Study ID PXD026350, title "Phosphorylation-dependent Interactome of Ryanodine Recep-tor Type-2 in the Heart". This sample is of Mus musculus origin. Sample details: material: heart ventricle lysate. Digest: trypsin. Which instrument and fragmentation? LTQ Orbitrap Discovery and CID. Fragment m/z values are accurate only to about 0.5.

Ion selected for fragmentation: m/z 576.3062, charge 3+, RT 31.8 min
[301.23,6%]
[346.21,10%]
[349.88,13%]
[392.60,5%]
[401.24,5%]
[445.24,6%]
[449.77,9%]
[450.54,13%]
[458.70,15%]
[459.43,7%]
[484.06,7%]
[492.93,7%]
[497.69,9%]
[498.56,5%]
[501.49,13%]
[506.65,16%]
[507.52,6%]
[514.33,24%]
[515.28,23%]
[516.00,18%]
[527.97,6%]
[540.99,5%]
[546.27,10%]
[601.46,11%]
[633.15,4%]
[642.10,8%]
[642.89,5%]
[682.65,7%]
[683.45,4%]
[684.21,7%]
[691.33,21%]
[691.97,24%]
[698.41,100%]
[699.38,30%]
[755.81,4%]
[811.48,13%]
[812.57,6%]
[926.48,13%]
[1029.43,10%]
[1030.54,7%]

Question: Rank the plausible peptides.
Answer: [Carbamidomethyl]-C[Carbamidomethyl]KVNNKDLPSPIER 0.90

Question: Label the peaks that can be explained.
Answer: 301.23 (y5++), 346.21 (b2), 349.88 (y6++), 401.24 (b6++), 445.24 (b3), 449.77 (b7-H2O++), 458.70 (b7++), 514.33 (y4), 527.97 (y9++), 601.46 (y5), 642.10 (y11++), 691.33 (y12++), 698.41 (y6), 699.38 (y6 isotope), 811.48 (y7), 812.57 (y7 isotope), 926.48 (y8), 1029.43 (b8), 1030.54 (b8 isotope)

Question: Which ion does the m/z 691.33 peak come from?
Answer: m/z 691.33 is assigned as y12++, that is, the last 12 residues (VNNKDLPSPIER), charge 2+.

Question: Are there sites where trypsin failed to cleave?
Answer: Missed after K2 and K6; count 2.

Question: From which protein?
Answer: Immunoglobulin heavy constant gamma 2B (Ighg2b, P01867), residues 209 to 222 (shared; other genes: 3).

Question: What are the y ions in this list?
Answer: y4, y5, y6, y7, y8, y9, y11 and y12.